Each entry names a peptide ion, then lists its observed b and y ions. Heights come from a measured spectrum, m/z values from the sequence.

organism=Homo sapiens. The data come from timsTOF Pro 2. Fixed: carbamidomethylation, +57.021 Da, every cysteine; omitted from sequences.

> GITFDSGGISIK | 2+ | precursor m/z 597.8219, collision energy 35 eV
(272.1605, 71) "b3"
(347.2289, 31) "y3"
(460.3130, 80) "y4"
(517.3344, 46) "y5"
(574.3559, 34) "y6"
(661.3879, 60) "y7"
(776.4149, 100) "y8"
(923.4833, 24) "y9"
(1024.5310, 26) "y10"

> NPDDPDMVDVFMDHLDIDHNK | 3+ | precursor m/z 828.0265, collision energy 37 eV
(212.1030, 44) "b2"
(261.1557, 25) "y2"
(371.1799, 41) "y6²⁺"
(398.2146, 52) "y3"
(442.1569, 56) "b4"
(513.2416, 51) "y4"
(626.3256, 43) "y5"
(692.8193, 75) "y11²⁺"
(741.3526, 35) "y6"
(742.3536, 67) "y12²⁺"
(785.2770, 46) "b7"
(799.8670, 31) "y13²⁺"
(849.4012, 54) "y14²⁺"
(854.4366, 37) "y7"
(914.9214, 19) "y15²⁺"
(972.4349, 28) "y16²⁺"
(991.4955, 52) "y8"
(1020.9613, 100) "y17²⁺"
(1078.4749, 50) "y18²⁺"
(1106.5225, 23) "y9"
(1135.9883, 63) "y19²⁺"
(1237.5630, 23) "y10"
(1384.6315, 88) "y11"

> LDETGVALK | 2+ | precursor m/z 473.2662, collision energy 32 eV
(229.1183, 80) "b2"
(260.1969, 63) "y2"
(331.2340, 50) "y3"
(487.3239, 100) "y5"
(588.3715, 45) "y6"
(686.3356, 48) "b7"
(717.4141, 26) "y7"
(832.4411, 84) "y8"

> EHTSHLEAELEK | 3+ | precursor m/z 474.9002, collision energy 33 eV
(267.1088, 60) "b2"
(276.1554, 97) "y2"
(368.1565, 23) "b3"
(455.1885, 52) "b4"
(517.7305, 100) "b9²⁺"
(518.2820, 70) "y4"
(574.2725, 67) "b10²⁺"
(589.3192, 79) "y5"
(705.3315, 50) "b6"
(718.3618, 33) "y6"
(834.3741, 83) "b7"
(905.4112, 34) "b8"
(1034.4537, 65) "b9"

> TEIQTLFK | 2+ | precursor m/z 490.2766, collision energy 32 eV
(294.1812, 74) "y2"
(407.2653, 69) "y3"
(472.2402, 13) "b4"
(508.3130, 51) "y4"
(636.3715, 100) "y5"
(686.3719, 91) "b6"
(749.4556, 93) "y6"

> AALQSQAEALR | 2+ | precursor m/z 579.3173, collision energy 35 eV
(256.1656, 11) "b3"
(288.2030, 100) "y2"
(359.2401, 59) "y3"
(488.2827, 54) "y4"
(559.3198, 52) "y5"
(670.3519, 9) "b7"
(687.3784, 16) "y6"
(774.4105, 57) "y7"
(902.4690, 41) "y8"
(1015.5531, 32) "y9"

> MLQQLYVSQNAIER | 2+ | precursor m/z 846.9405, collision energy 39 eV
(373.1904, 28) "b3"
(488.2827, 33) "y4"
(501.2490, 75) "b4"
(614.3331, 52) "b5"
(730.3842, 58) "y6"
(777.3964, 61) "b6"
(817.4163, 98) "y7"
(876.4648, 70) "b7"
(916.4847, 80) "y8"
(1079.5480, 80) "y9"
(1192.6321, 100) "y10"
(1205.5983, 61) "b10"

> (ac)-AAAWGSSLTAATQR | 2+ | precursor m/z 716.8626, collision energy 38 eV
(442.2085, 67) "b4"
(475.2623, 87) "y4"
(499.2299, 68) "b5"
(546.2994, 100) "y5"
(760.4312, 71) "y7"
(847.4632, 73) "y8"
(934.4952, 67) "y9"
(991.5167, 44) "y10"
(1177.5961, 48) "y11"

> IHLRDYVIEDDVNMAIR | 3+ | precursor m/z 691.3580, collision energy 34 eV
(399.7165, 61) "b6²⁺"
(531.7479, 83) "y9²⁺"
(604.3235, 39) "y5"
(798.4257, 100) "b6"
(911.4618, 73) "y15²⁺"
(933.4459, 71) "y8"
(949.4775, 75) "b16²⁺"
(1062.4884, 24) "y9"

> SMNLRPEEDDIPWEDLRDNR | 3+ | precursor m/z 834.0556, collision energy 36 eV
(289.1619, 60) "y2"
(337.1906, 79) "y5²⁺"
(394.7041, 100) "y6²⁺"
(404.1888, 41) "y3"
(594.2535, 61) "b10²⁺"
(602.3079, 43) "b5"
(657.3335, 69) "y10²⁺"
(699.3219, 43) "b12²⁺"
(714.8469, 78) "y11²⁺"
(788.4009, 48) "y6"
(949.9294, 43) "y15²⁺"
(1106.5024, 82) "b18²⁺"
(1163.5238, 38) "b19²⁺"
(1187.4998, 53) "b10"
(1300.5837, 19) "b11"

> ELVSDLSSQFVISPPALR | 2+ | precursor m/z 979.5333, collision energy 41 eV
(342.2024, 38) "b3"
(429.2344, 15) "b4"
(544.2613, 28) "b5"
(553.3456, 100) "y5"
(640.3777, 32) "y6"
(657.3454, 26) "b6"
(744.3774, 26) "b7"
(753.4617, 25) "y7"
(831.4094, 41) "b8"
(852.5302, 35) "y8"
(959.4680, 46) "b9"
(999.5986, 31) "y9"
(1106.5364, 20) "b10"
(1127.6571, 14) "y10"
(1205.6049, 26) "b11"
(1214.6892, 20) "y11"
(1301.7212, 5) "y12"
(1318.6890, 12) "b12"
(1405.7209, 23) "b13"
(1414.8053, 31) "y13"
(1616.8643, 26) "y15"

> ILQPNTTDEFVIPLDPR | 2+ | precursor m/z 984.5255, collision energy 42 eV
(272.1717, 67) "y2"
(355.2340, 55) "b3"
(387.1987, 33) "y3"
(597.3355, 100) "y5"
(667.3774, 39) "b6"
(710.4196, 30) "y6"
(883.4520, 32) "b8"
(956.5564, 24) "y8"
(1012.4946, 5) "b9"
(1200.6259, 24) "y10"
(1258.6313, 25) "b11"
(1301.6736, 41) "y11"
(1371.7155, 40) "b12"
(1402.7213, 25) "y12"
(1613.8170, 9) "y14"

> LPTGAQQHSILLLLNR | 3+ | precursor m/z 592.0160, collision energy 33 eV
(402.2459, 56) "y3"
(417.2169, 69) "b8²⁺"
(460.7329, 80) "b9²⁺"
(515.3300, 67) "y4"
(573.8170, 99) "b11²⁺"
(628.4141, 44) "y5"
(696.3675, 41) "b7"
(731.9281, 66) "y13²⁺"
(741.4981, 87) "y6"
(782.4519, 100) "y14²⁺"
(830.9783, 71) "y15²⁺"
(854.5822, 73) "y7"
(920.4584, 71) "b9"
(941.6142, 49) "y8"
(1078.6731, 23) "y9"

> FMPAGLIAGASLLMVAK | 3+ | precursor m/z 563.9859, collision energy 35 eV
(317.2183, 52) "y3"
(447.2061, 39) "b4"
(448.2588, 54) "y4"
(504.2275, 50) "b5"
(561.3429, 68) "y5"
(617.3116, 58) "b6"
(674.4269, 100) "y6"
(761.4590, 61) "y7"
(889.5176, 40) "y9"
(1073.6387, 21) "y11"
(1243.7443, 42) "y13"